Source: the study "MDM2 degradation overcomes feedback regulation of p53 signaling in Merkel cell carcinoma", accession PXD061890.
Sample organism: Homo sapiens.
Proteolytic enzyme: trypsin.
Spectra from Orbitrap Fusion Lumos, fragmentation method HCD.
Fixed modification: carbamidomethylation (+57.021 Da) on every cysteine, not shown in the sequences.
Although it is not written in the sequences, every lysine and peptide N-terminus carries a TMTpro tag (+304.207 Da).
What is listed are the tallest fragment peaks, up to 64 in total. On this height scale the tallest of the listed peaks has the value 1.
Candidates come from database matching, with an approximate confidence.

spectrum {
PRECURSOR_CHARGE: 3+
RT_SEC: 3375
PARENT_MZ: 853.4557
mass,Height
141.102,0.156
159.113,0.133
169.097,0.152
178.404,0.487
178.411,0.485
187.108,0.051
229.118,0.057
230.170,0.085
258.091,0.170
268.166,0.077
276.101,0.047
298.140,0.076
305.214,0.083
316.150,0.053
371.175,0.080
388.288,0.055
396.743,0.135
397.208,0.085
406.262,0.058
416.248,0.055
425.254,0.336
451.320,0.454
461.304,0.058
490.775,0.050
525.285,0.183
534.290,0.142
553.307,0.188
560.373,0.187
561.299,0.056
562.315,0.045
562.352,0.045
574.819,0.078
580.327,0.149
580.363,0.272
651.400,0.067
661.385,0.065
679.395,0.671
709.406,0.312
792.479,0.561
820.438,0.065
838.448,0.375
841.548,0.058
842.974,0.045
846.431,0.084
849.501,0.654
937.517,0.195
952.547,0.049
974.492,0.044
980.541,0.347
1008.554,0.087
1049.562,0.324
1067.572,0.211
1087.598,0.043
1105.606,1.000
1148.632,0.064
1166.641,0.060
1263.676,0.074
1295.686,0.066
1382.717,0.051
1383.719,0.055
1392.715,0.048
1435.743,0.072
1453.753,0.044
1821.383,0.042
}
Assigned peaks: y1 (451.320), y2 (580.363), y3 (709.406), y4 (838.448), y5 (937.517), y6 (1008.554), y7 (1105.606), y7^2 (553.307), y9 (1263.676), y10 (1392.715), b1 (406.262), b3 (580.327), b4 (679.395), b5 (792.479), b6 (849.501), b7 (980.541), b8 (1067.572), b9 (1166.641), b10 (1295.686), b11 (1382.717), b12 (1453.753), y2-H2O (562.352), y4-H2O (820.438), y7-H2O (1087.598), y13-H2O^2 (846.431), b3-H2O (562.315), b4-H2O (661.385), b8-H2O (1049.562), b9-H2O (1148.632), b12-H2O (1435.743), a4 (651.400), a7 (952.547), int(AP-CO) (141.102), int(SV-CO) (159.113), int(AP) (169.097), int(SV) (187.108), int(VE) (229.118), int(GMS-H2O) (258.091), int(PAV) (268.166), int(GMS) (276.101), int(SVE-H2O) (298.140), int(SVE) (316.150), int(PAVE) (397.208), whole tag (305.214), b11+i (1383.719)
Best match: TSSVLGMSVESAPAVEEEK, probability 0.99
Elemental formula: C97[13C]14H186N22[15N]4O39S; Matched intensity: 75%; Bonds covered: 17 of 18; Taxon: Homo sapiens; Order not fixed by the main ion series: none